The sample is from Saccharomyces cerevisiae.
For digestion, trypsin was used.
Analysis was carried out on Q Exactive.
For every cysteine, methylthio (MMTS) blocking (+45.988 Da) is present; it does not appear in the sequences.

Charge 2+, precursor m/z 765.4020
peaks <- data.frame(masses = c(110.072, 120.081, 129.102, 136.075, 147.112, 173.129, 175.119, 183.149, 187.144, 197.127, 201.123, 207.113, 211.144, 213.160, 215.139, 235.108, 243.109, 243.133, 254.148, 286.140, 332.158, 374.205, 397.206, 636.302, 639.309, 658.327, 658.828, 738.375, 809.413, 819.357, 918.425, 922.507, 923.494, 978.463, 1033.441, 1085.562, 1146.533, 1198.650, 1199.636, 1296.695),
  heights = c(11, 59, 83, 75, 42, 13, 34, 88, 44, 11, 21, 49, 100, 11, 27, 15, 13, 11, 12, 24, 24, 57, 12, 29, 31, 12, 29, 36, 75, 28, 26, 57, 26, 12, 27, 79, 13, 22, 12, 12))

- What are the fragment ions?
  int PL	211.144
int PL-28	183.149
y1-18	129.102
y9	1085.562
y7	809.413
imm. Y	136.075
imm. F	120.081
y8	922.507
int PLY	374.205
a2	207.113
y1	147.112
y6	738.375
y5	639.309
b3	332.158
y10	1198.650
b2	235.108
int NQ	243.109
y3	397.206

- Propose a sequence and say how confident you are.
  SFPLYIAVNQYSK (99%)